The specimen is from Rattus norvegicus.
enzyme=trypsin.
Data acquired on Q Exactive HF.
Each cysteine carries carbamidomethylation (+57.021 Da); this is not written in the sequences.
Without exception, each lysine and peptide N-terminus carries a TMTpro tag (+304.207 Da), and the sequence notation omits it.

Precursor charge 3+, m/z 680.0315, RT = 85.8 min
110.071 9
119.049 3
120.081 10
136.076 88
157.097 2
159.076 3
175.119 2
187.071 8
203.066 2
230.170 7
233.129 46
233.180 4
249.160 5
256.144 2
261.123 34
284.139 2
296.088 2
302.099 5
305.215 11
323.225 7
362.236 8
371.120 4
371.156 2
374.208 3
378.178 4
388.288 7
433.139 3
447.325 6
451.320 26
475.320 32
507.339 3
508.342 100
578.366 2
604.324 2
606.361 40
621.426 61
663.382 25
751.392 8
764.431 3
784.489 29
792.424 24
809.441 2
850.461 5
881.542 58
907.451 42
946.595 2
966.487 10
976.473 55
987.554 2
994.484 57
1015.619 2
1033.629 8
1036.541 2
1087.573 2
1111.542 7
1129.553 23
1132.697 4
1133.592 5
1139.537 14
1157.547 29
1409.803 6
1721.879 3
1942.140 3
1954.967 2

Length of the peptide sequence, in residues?
Its length is 13 residues.

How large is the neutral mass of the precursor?
2037.073 Da, from (m/z − 1.00728) × 3.

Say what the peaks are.
immonium Y	136.076
internal-GE-CO	159.076
internal-GE	187.071
internal-DS	203.066
internal-YP-CO	233.129
internal-YP	261.123
internal-GED	302.099
intact tag	305.215
b1	362.236
internal-PYI	374.208
internal-MGED	433.139
a2	447.325
y1	451.320
b2	475.320
y2	508.342
a3	578.366
b3	606.361
y3	621.426
b4	663.382
a5	764.431
y4	784.489
b5	792.424
y5	881.542
b6	907.451
a7	966.487
b7-H2O	976.473
b7	994.484
a8	1129.553
b8-H2O	1139.537
b8	1157.547

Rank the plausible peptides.
GIMGEDSYPYIGK 99%

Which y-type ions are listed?
y1, y2, y3, y4 and y5.